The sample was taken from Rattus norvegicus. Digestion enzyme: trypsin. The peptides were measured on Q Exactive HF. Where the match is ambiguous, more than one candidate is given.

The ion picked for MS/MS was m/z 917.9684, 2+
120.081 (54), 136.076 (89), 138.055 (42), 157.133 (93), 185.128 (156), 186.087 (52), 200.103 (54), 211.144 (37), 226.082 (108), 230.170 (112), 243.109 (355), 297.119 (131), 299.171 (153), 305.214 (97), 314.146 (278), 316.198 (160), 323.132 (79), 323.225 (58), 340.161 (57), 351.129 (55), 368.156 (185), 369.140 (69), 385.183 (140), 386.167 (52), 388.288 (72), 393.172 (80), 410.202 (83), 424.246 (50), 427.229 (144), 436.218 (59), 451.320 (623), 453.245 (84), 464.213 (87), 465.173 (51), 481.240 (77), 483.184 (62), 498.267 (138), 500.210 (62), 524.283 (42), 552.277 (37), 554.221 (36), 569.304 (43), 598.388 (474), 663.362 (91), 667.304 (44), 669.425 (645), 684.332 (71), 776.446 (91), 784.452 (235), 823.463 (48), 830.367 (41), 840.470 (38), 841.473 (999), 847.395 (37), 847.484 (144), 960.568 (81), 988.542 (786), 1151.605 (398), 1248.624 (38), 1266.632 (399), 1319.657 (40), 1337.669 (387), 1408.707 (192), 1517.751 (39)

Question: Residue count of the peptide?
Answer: Peptide length = 14 residues.

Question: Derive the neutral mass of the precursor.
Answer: That works out to 1833.922 Da: (m/z − 1.00728) × 2.

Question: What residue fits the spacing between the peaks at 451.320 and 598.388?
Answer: The two peaks differ by 147.068; this matches phenylalanine (F), residue mass 147.068.

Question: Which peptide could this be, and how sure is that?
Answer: {"LANQAADYFGDAFK[TMTpro]": "very high, 99%"}

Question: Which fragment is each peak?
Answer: y5 at 841.473; y6 at 988.542; y3 at 669.425; y1 at 451.320; y2 at 598.388; y8 at 1266.632; y7 at 1151.605; y9 at 1337.669; int(NQ) at 243.109; int(ANQ) at 314.146; y4 at 784.452; y10 at 1408.707; b2 at 185.128; b3 at 299.171; b4 at 427.229; int(ANQA) at 385.183; b5 at 498.267; whole tag at 305.214; a2 at 157.133; immonium Y at 136.076; b4-NH3 at 410.202; b5-NH3 at 481.240; b7 at 684.332; int(DYFG) at 483.184; immonium F at 120.081; int(QA) at 200.103; int(QAAD) at 386.167; int(AN) at 186.087; y5-H2O at 823.463; b7-NH3 at 667.304; b6 at 569.304; b8-NH3 at 830.367; y9-H2O at 1319.657; y8-H2O at 1248.624; b8 at 847.395; b6-NH3 at 552.277

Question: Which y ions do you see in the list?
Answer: y1, y2, y3, y4, y5, y6, y7, y8, y9 and y10.

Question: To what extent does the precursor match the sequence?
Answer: Theoretical m/z = 917.9684, thus error = 0.0 ppm.

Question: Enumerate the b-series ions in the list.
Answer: b2, b3, b4, b5, b6, b7 and b8.